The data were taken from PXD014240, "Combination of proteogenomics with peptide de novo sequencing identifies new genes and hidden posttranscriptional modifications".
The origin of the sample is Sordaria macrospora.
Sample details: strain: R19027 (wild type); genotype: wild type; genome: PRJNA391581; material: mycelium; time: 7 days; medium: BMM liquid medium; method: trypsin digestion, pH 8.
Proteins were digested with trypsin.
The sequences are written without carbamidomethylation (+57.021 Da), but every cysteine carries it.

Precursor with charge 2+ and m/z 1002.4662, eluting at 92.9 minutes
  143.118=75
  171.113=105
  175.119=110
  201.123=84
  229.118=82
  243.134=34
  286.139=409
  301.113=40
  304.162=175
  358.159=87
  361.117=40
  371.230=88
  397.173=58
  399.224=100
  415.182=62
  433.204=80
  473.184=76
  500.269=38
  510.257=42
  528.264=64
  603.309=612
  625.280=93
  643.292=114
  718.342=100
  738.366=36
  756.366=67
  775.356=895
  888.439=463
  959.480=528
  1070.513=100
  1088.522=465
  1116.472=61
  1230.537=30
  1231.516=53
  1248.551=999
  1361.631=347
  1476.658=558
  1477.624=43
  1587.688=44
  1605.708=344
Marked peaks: 175.119 [y1 +R]; 304.162 [y2 +E]; 433.204 [y3 +E]; 603.309 [y5 +GL]; 718.342 [y6 +D]; 775.356 [y7 +G]; 888.439 [y8 +L]; 959.480 [y9 +A]; 1088.522 [y10 +E]; 1248.551 [y11 +C]; 1361.631 [y12 +L]; 1476.658 [y13 +D]; 1605.708 [y14 +E]; 171.113 [b2 +GL]; 286.139 [b3 +D]; 399.224 [b4 +L]; 528.264 [b5 +E]; 643.292 [b6 +D]; 1070.513 [y10-H2O]; 1230.537 [y11-H2O]; 1231.516 [y11-NH3]; 1587.688 [y14-H2O]; 510.257 [b5-H2O]; 625.280 [b6-H2O]; 738.366 [b7-H2O]; 143.118 [a2]; 371.230 [a4]; 500.269 [a5]; 201.123 [LD-CO internal]; 229.118 [LD internal]; 243.134 [LE internal]; 358.159 [DLE internal]; 361.117 [CEA internal]; 415.182 [DGLE internal]; 473.184 [DLED internal]
Peptide call: GLDLEDLCEALGDGLEER (confident, 99%)
Mods: only the fixed ones | Elemental formula: C82H134N22O34S | Calculated mass: 2002.9154 Da | Precursor error: +1.2 ppm | Backbone bonds with an ion: 15 of 17 | Protein: 6-phosphogluconate dehydrogenase C-terminal domain-like protein (SMACR_00365, A0A8S8ZJG6) | Observed mass: 2002.918 Da